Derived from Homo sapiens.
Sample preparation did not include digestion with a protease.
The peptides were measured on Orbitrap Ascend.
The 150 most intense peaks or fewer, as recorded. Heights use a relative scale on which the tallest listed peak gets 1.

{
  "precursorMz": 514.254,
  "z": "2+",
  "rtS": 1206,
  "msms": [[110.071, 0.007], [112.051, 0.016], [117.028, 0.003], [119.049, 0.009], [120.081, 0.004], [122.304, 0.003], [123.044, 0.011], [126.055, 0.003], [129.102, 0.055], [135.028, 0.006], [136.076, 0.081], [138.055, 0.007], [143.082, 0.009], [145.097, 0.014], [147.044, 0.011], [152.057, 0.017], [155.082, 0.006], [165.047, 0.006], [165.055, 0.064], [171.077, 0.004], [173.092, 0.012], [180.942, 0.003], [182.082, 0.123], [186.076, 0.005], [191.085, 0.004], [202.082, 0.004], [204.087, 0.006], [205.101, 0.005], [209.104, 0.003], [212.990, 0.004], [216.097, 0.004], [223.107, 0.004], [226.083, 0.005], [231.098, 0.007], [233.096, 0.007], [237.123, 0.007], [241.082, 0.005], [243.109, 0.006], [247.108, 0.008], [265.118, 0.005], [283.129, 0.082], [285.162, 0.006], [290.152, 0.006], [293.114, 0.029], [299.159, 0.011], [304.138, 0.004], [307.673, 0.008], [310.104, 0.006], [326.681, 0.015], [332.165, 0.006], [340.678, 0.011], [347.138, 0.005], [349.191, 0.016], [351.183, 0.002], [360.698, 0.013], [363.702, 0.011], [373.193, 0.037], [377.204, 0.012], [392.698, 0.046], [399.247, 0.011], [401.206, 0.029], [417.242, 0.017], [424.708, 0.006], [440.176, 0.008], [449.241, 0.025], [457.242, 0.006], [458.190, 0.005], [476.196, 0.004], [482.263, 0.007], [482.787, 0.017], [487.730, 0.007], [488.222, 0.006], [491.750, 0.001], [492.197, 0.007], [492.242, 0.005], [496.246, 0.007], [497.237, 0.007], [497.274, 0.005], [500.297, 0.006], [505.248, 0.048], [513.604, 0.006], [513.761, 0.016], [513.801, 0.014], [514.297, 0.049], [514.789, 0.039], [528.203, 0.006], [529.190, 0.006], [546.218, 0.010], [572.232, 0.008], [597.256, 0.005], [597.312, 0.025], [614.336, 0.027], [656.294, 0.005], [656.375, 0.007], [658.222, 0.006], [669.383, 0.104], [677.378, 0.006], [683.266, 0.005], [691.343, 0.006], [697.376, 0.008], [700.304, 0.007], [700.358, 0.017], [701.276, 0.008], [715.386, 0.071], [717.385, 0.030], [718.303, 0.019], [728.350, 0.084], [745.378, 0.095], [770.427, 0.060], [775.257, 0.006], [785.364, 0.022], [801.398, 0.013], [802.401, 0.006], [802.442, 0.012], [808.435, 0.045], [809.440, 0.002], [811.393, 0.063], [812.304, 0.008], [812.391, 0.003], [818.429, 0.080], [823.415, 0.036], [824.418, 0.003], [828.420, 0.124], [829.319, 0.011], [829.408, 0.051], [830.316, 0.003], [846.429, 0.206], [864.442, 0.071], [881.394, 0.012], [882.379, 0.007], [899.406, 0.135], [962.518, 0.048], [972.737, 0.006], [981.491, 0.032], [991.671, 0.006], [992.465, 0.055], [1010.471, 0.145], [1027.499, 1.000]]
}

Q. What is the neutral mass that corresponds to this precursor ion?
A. 1026.493 Da, calculated as (m/z − 1.00728) × 2.

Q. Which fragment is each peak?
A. 182.082 (y1), 283.129 (y2), 785.364 (y6), 899.406 (y7), 399.247 (b3), 500.297 (b4), 614.336 (b5), 307.673 (b5(2+)), 745.378 (b6), 373.193 (b6(2+)), 846.429 (b7), 265.118 (y2-18), 881.394 (y7-18), 882.379 (y7-17), 597.312 (b5-17), 299.159 (b5-17(2+)), 728.350 (b6-17), 828.420 (b7-18), 829.408 (b7-17), 717.385 (a6), 818.429 (a7), 505.248 (p-18(2+)), 1027.499 (p), 347.138 (internal TNM), 136.076 (imm Y)

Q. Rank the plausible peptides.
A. KNRTNMTY
Confidence: 99%

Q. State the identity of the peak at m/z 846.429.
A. Identity of m/z 846.429: b7 - the first 7 residues (KNRTNMT), charge 1+.

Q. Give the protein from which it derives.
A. Transcription factor ETV6 (ETV6, P41212), residues 384 to 391.

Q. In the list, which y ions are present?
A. y1, y2, y6 and y7.